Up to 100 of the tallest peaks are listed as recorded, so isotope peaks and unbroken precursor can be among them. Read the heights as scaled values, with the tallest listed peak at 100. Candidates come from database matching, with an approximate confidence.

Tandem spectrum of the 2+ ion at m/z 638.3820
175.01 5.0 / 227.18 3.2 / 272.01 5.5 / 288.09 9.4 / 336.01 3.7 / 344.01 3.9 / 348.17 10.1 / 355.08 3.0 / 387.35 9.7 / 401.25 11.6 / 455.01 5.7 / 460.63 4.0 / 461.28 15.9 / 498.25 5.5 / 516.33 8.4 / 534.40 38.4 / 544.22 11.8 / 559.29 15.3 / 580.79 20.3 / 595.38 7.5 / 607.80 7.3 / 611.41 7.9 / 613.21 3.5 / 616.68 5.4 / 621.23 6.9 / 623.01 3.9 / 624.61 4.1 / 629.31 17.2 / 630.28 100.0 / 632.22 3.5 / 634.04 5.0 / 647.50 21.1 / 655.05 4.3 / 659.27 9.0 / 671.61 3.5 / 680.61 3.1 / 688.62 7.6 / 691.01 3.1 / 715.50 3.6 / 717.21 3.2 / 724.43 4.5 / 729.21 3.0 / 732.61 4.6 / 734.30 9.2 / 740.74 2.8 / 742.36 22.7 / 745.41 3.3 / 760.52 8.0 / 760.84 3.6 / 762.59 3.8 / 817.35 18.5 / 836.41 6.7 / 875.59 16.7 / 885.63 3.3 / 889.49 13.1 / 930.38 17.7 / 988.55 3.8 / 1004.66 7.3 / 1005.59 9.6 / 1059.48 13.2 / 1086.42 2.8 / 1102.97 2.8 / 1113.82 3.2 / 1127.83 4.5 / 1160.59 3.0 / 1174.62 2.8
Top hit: TGLEDIIFVLR, 0.99
Modifications: none
Elemental formula: C59H98N14O17
Calculated mass: 1274.7234 Da
Mass error: +20.4 ppm
Cleavages seen: 8 of 10
Protein: DUF1566 (dnm_076320, A0A975BU58)
Location: 371-381
Organism: Desulfonema magnum
Neutral mass: 1274.749 Da
Residues whose order the peaks leave open: T1-G2, L10-R11
Assigned peaks:
y2 288.09
y3 387.35
y4 534.40
y5 647.50
y6 760.52
y7 875.59
y8 1004.66
y9²⁺ 559.29
b4 401.25
b6 629.31
b7 742.36
b8 889.49
b9 988.55
b5-H2O 498.25
b6-H2O 611.41
b7-H2O 724.43
b5 or y4-H2O 516.33
p-NH3²⁺ 630.28

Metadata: The analysed material came from Desulfonema magnum str. Montpellier. The sample: material: cells; medium: butyrate; extract: whole-cell lysate, in-solution tryptic digest (shotgun). Protease: trypsin. Instrument: Bruker Daltonics amaZon series. Fragments were measured at unit resolution, so match them within 0.5 m/z.